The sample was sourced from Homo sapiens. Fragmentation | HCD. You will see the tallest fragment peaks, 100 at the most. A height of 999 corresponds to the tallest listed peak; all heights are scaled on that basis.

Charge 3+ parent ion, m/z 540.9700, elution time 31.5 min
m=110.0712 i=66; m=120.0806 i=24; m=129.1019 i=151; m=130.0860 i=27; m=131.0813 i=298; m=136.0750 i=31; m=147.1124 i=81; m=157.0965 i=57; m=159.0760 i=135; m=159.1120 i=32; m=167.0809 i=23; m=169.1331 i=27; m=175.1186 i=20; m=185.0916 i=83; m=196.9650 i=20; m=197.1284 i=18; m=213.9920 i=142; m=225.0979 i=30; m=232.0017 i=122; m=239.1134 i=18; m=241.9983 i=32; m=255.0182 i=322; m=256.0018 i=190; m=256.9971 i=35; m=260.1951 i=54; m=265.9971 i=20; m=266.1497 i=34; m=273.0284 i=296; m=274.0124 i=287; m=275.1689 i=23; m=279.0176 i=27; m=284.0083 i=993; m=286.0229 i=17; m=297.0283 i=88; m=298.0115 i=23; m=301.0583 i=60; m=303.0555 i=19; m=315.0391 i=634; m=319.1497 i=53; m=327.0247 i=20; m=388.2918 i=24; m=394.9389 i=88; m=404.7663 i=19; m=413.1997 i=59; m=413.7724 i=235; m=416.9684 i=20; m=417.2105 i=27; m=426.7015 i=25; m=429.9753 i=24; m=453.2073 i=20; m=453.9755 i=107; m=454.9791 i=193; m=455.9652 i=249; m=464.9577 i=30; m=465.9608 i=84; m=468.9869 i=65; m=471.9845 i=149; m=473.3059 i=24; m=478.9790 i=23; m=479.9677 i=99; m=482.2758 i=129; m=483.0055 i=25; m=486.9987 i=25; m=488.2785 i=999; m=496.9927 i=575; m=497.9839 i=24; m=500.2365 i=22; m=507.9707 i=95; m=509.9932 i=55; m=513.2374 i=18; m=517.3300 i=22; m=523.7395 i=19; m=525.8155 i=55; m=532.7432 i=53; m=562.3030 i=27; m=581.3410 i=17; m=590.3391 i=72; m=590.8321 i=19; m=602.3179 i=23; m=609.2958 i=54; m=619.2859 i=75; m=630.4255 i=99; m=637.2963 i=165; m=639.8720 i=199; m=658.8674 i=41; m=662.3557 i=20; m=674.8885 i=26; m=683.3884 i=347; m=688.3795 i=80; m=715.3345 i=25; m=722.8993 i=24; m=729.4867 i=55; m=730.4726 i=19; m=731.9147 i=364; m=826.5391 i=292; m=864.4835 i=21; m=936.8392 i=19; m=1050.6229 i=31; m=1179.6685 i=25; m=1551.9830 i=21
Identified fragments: y1 at 147.1124, y2 at 260.1951, y3 at 388.2918, y4 at 517.3300, y6 at 729.4867, y7 at 826.5391, y7^2+ at 413.7724, y9 at 1050.6229, y9^2+ at 525.8155, y10 at 1179.6685, y10^2+ at 590.3391, y11^2+ at 639.8720, y12^2+ at 683.3884, y13^2+ at 731.9147, y13^3+ at 488.2785, b2 at 159.0760, y1-H2O at 129.1019, y1-NH3 at 130.0860, y7-H2O^2+ at 404.7663, a2 at 131.0813, internal PSVE at 413.1997, internal VESH at 453.2073, internal PSVES at 500.2365, internal PSVESH at 637.2963, Imm-H at 110.0712
ID: SAPSVESHPVLEKLK (0.99)
Modified residues: none | Theoretical neutral mass: 1619.8883 Da | Explained intensity: 36% | Bond coverage: 11 of 14 | Protein match: YTH domain-containing family protein 1 (YTHDF1, Q9BYJ9) | Location: 358-372 | Species: Homo sapiens | Measured neutral mass: 1619.888 Da